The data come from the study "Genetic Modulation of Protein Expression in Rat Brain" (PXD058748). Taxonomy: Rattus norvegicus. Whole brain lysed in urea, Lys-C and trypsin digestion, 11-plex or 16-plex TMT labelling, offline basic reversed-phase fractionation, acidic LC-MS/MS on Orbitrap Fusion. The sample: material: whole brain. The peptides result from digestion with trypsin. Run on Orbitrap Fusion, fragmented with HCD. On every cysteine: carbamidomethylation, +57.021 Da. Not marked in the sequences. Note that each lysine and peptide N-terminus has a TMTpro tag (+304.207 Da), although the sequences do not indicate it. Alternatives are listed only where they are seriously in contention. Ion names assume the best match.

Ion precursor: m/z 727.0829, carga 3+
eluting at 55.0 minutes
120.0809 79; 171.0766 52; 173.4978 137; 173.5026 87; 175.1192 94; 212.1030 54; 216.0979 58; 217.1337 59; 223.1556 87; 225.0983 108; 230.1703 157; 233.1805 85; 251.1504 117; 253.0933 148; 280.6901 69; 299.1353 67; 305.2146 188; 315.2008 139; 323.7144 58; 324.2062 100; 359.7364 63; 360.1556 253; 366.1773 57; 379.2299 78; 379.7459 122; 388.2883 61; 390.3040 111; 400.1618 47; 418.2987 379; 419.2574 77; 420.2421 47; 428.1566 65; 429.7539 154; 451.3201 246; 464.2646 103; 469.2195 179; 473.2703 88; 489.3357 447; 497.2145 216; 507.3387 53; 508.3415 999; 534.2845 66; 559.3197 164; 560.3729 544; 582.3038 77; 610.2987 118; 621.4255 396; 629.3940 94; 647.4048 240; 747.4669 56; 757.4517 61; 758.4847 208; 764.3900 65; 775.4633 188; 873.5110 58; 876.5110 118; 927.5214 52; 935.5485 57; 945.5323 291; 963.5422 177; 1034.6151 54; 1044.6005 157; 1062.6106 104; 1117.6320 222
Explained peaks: y_1 +K (451.3201), y_2 +G (508.3415), y_3 +L (621.4255), y_4 +H (758.4847), y_4²⁺ (379.7459), y_5 +D (873.5110), y_7 +PF (1117.6320), y_7²⁺ (559.3197), b_1 +I (418.2987), b_2 +A (489.3357), b_3 +A (560.3729), b_4 +S (647.4048), b_5 +Q (775.4633), b_6 +T (876.5110), b_7 +S (963.5422), b_8 +V (1062.6106), b_4-H2O (629.3940), b_5-H2O (757.4517), b_7-H2O (945.5323), b_8-H2O (1044.6005), a_1 (390.3040), a_5 (747.4669), a_7 (935.5485), a_8 (1034.6151), internal-SQ (216.0979), internal-HL-CO (223.1556), internal-DH-CO (225.0983), internal-HL (251.1504), internal-DH (253.0933), internal-PFD (360.1556), internal-DHL (366.1773), internal-FDH (400.1618), internal-PFDH (497.2145), internal-PFDHL (610.2987), imm(F) (120.0809), intact tag (305.2146)
Call: IAASQTSVPFDHLGK (secure, 99%)
PTMs: only the fixed ones; Calculated mass: 2178.2294 Da; Cleavages seen: 13 of 14; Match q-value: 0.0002; Organism: Rattus norvegicus; Precursor neutral mass: 2178.227 Da; Stretches of unproven order: P9-F10